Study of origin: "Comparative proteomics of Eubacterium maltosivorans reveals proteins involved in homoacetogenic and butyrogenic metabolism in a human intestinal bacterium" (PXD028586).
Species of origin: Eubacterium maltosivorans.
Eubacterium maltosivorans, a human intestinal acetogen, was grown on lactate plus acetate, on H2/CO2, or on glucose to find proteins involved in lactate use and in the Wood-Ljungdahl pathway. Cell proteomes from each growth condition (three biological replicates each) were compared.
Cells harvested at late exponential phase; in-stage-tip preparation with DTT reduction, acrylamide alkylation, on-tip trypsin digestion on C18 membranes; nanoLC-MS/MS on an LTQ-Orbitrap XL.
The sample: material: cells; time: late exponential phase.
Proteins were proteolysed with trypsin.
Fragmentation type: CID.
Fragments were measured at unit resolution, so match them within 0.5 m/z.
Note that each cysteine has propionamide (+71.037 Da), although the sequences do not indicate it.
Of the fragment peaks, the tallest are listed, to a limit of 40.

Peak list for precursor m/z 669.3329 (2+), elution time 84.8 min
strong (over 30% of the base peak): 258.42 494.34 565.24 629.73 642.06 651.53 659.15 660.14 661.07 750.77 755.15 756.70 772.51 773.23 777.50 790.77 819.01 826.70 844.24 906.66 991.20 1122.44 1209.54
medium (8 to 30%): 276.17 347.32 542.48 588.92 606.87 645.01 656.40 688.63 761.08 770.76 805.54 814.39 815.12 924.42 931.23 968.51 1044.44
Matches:
#1 SGASEELVAFAEK (0.99)
Elemental formula: C58H92N14O22; Precursor error: +0.1 ppm; Intensity explained: 41%; Cleavages seen: 7 of 12; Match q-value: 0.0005; Protein: Acetolactate synthase (ilvB, A0A4P9C821); Precursor neutral mass: 1336.651 Da; Stretches of unproven order: S1-A3, S4-E5, L7-V8, E12-K13
Peak annotations: y2 = 276.17 | y3 = 347.32 | y4 = 494.34 | y5 = 565.24 | y7 = 777.50 | y8 = 906.66 | y10 = 1122.44 | b8 = 773.23 | b9 = 844.24 | b10 = 991.20 | b7-H2O = 656.40 | b11-H2O = 1044.44 | prec-H2O 2+ = 660.14